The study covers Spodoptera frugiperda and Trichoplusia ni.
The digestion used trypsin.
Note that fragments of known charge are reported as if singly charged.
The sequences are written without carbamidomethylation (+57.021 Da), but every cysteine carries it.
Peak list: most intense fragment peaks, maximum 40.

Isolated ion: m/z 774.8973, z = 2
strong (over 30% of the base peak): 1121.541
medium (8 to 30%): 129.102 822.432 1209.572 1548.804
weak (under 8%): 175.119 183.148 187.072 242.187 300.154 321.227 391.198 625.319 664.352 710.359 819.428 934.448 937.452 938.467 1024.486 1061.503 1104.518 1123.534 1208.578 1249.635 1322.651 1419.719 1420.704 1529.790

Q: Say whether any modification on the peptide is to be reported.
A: None to report.

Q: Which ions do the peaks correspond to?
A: 175.119 = y1 +R; 822.432 = y6; 937.452 = y7 +D; 1024.486 = y8 +S; 1121.541 = y9 +P; 1249.635 = y10 +K; 625.319 = y10^2+; 187.072 = b2 +GE; 300.154 = b3 +L; 1104.518 = y9-17; 242.187 = int LK

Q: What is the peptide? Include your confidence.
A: {"GELKPSDFINCIR": "secure"}

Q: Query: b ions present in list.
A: b2 and b3.

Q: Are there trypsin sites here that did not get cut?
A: Missed cleavages: none.

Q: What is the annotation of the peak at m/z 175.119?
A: The m/z 175.119 peak is y1, meaning the last residue (R), charge 1+.

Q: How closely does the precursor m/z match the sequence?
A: Computed m/z 774.8956, giving +2.2 ppm error.